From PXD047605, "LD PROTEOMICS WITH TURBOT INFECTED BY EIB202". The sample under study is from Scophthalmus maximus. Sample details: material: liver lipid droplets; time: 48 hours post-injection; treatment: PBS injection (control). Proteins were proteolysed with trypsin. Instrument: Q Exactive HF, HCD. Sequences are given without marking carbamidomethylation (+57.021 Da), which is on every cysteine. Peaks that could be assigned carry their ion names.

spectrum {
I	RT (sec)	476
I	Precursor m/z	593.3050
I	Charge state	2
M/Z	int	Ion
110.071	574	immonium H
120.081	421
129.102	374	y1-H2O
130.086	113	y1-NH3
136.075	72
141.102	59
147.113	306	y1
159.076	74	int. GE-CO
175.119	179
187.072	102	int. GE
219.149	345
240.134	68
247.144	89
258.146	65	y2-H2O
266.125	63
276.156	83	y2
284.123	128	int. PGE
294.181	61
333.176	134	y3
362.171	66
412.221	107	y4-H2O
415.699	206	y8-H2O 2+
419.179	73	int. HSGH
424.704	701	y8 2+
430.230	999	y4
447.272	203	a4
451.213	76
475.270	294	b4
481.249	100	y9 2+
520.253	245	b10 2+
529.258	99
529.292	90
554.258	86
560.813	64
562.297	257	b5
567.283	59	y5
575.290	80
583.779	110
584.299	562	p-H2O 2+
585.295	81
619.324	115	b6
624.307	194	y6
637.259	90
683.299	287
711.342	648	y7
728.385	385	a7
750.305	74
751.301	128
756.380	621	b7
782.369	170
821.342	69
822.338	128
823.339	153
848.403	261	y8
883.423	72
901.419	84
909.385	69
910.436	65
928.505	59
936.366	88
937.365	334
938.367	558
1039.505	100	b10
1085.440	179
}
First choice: (-17.03)-QLIHSGHPGEK
Match confidence: secure
Competing matches: -
Modifications: cyclisation to pyroglutamate on the N-terminus
Monoisotopic mass: 1184.5938 Da
Precursor error: +1.4 ppm
Share of listed intensity explained: 63%
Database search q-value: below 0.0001